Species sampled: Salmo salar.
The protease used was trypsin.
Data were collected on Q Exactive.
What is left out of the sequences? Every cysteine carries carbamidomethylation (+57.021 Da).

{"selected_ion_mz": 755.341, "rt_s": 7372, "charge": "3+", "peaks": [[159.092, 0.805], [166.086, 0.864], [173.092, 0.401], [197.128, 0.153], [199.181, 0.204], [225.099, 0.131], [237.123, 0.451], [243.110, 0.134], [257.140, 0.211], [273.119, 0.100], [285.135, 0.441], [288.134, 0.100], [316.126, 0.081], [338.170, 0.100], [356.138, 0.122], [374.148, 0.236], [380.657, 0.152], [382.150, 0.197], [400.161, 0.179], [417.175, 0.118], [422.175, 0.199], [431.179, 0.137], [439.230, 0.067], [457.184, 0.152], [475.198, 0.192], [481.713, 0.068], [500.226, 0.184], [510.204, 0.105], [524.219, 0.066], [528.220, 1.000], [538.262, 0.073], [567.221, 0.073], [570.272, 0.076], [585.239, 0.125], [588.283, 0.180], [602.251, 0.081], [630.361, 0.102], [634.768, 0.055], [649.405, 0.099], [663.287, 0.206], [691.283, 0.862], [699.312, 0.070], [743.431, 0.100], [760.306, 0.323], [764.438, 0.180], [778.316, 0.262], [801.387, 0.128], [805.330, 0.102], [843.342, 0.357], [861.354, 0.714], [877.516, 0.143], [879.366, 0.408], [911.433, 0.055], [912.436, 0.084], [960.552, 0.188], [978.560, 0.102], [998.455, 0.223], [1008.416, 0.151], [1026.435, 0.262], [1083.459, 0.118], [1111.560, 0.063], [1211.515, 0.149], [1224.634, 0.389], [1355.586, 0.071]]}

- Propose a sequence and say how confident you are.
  {"HFDGAYSTFGQGSGNTWLTAF": 0.99}

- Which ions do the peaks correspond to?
  166.086 [y1]; 237.123 [y2]; 338.170 [y3]; 285.135 [b2]; 400.161 [b3]; 457.184 [b4]; 528.220 [b5]; 691.283 [b6]; 778.316 [b7]; 879.366 [b8]; 1026.435 [b9]; 1083.459 [b10]; 1211.515 [b11]; 634.768 [b12(2+)]; 382.150 [b3-H2O]; 510.204 [b5-H2O]; 760.306 [b7-H2O]; 380.657 [b7-H2O(2+)]; 861.354 [b8-H2O]; 431.179 [b8-H2O(2+)]; 1008.416 [b9-H2O]; 805.330 [b16-H2O(2+)]; 257.140 [a2]; 500.226 [a5]; 663.287 [a6]; 173.092 [int. TA]; 243.110 [int. GQG]; 273.119 [int. QGS]; 288.134 [int. TW]; 316.126 [int. GSGN]; 159.092 [immonium W]

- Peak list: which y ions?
  y1, y2 and y3.